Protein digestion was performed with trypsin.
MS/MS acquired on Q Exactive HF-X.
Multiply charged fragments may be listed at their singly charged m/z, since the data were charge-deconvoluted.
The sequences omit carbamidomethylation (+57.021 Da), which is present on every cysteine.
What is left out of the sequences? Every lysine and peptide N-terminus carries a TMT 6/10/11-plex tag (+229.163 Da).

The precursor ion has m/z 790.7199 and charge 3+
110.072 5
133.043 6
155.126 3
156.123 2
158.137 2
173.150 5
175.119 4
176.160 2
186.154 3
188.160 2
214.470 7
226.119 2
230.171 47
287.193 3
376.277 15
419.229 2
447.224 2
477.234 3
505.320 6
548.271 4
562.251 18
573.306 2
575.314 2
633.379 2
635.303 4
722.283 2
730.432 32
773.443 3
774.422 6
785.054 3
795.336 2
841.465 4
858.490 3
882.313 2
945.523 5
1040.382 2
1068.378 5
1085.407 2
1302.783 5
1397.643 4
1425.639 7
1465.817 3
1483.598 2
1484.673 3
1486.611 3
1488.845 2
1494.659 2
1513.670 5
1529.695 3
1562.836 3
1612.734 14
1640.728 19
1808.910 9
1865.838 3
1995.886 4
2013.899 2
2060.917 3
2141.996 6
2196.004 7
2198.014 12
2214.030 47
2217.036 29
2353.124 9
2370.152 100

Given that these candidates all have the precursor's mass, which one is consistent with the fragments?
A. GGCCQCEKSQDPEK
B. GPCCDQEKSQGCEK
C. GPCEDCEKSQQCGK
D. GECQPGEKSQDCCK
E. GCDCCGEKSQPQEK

The answer is GCDCCGEKSQPQEK, option E.

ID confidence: 99%
Marked peaks:
imm. C(cam): 133.043
cleaved tag: 230.171
b1: 287.193
y1: 376.277
a2: 419.229
b2: 447.224
y2: 505.320
b3: 562.251
y3: 633.379
b4: 722.283
y4: 730.432
precursor-NH3 3+: 785.054
y5-NH3: 841.465
y5: 858.490
b5: 882.313
y6: 945.523
a7: 1040.382
b7: 1068.378
y7: 1302.783
a8: 1397.643
b8: 1425.639
y9: 1488.845
b9-H2O: 1494.659
a10: 1612.734
b10: 1640.728
y11: 1808.910
b12: 1865.838
precursor: 2370.152